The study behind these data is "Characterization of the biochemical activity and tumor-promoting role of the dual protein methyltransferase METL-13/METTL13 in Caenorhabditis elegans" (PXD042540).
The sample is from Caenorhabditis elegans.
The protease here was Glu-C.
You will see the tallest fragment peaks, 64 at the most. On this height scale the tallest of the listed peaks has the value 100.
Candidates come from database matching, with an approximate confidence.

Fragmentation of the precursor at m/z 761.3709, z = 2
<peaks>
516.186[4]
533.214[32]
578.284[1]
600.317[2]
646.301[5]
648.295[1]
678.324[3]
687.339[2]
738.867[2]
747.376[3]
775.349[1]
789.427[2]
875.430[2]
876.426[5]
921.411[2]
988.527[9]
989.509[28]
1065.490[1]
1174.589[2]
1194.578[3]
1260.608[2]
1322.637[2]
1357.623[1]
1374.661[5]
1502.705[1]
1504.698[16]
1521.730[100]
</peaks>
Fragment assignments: 516.186 = y5-NH3; 533.214 = y5; 578.284 = b11-H2O^2; 600.317 = b6; 646.301 = y6; 747.376 = b7; 775.349 = y7; 876.426 = b8; 989.509 = b9; 1194.578 = y11; 1260.608 = b12; 1322.637 = y12; 1357.623 = b13-NH3; 1374.661 = b13; 1521.730 = precursor
Peptide candidates:
1) AQQKGSFQ[Deamidated]LPSSNE (confidence 75%)
2) AQQKGSFQLPSSNE as its M+1 isotope (confidence 15%)
Protein: Putative H/ACA ribonucleoprotein complex subunit 4 (dkc-1, O17919)
Residues: 18-31
Organism: Caenorhabditis elegans
Measured neutral mass: 1520.727 Da